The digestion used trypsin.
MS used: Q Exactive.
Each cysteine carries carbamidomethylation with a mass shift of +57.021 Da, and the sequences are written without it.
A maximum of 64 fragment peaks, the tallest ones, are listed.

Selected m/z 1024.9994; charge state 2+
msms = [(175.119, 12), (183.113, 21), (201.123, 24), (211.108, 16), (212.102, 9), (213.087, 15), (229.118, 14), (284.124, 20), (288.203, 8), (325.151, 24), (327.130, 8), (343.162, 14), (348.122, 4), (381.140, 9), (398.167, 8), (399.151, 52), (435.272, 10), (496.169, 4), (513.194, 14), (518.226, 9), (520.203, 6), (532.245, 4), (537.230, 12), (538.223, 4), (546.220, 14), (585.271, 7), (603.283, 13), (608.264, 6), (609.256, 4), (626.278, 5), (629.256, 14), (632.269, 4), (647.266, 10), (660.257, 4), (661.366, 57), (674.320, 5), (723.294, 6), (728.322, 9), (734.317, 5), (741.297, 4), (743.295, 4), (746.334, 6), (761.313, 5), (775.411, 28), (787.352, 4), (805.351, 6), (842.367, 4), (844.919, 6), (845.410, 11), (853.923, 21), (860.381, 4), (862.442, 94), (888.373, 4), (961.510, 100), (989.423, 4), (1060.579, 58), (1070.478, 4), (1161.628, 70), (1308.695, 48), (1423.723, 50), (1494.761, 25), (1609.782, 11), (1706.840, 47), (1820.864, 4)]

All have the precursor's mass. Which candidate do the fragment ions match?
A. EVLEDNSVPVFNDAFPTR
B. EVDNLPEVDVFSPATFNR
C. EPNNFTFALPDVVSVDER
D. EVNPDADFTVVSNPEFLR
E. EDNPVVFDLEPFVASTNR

The answer is D.

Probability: 0.99
What each peak is: 175.119 is y1; 201.123 is a2; 211.108 is b2-H2O; 212.102 is int(NP); 213.087 is int(PD); 229.118 is b2; 284.124 is int(PDA); 288.203 is y2; 325.151 is b3-H2O; 327.130 is int(NPD); 343.162 is b3; 398.167 is int(NPDA); 399.151 is int(PDAD); 435.272 is y3; 537.230 is b5-H2O; 546.220 is int(PDADF); 608.264 is b6-H2O; 609.256 is b6-NH3; 626.278 is b6; 647.266 is int(PDADFT); 661.366 is y5; 723.294 is b7-H2O; 775.411 is y6; 844.919 is y15-H2O++; 845.410 is y7-NH3; 853.923 is y15++; 860.381 is a8; 862.442 is y7; 888.373 is b8; 961.510 is y8; 989.423 is b9; 1060.579 is y9; 1070.478 is b10-H2O; 1161.628 is y10; 1308.695 is y11; 1423.723 is y12; 1494.761 is y13; 1609.782 is y14; 1706.840 is y15